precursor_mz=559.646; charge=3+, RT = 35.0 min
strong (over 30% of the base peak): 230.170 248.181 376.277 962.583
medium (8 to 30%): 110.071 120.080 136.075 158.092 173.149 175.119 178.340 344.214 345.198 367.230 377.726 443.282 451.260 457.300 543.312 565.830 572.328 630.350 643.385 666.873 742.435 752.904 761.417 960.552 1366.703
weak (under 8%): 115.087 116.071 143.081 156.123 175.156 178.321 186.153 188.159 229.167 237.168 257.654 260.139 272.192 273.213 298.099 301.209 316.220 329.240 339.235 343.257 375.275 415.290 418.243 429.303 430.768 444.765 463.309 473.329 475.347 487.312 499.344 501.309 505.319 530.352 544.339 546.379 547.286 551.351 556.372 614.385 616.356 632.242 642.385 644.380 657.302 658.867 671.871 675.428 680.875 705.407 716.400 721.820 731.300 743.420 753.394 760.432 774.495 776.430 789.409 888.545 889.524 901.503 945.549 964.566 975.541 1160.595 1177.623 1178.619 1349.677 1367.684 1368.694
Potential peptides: {"[TMT6plex]-DGK[TMT6plex]ELEETAAR": "highly likely"}
PTMs: a TMT 6/10/11-plex tag on the N-terminus and a TMT 6/10/11-plex tag on K3; Theoretical neutral mass: 1675.9147 Da; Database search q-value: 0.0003; Protein: Titin (TTN, Q8WZ42); Location: 25671-25681
Ions assigned: {"230.17": "whole tag", "175.12": "y1", "666.87": "y10 2+", "565.83": "b6 2+", "158.09": "y1-NH3", "630.35": "b7 2+", "345.20": "b1", "418.24": "y4", "501.31": "b5 2+", "789.41": "y7", "680.88": "b8 2+", "716.40": "b9 2+", "444.77": "b4 2+", "547.29": "y5", "671.87": "b8-H2O 2+"}

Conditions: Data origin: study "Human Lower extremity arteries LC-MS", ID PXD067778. Sample source (organism): Homo sapiens. The sample: material: lower extremity artery. Protease: trypsin. Fragment spectra were generated by HCD and measured on TripleTOF 5600.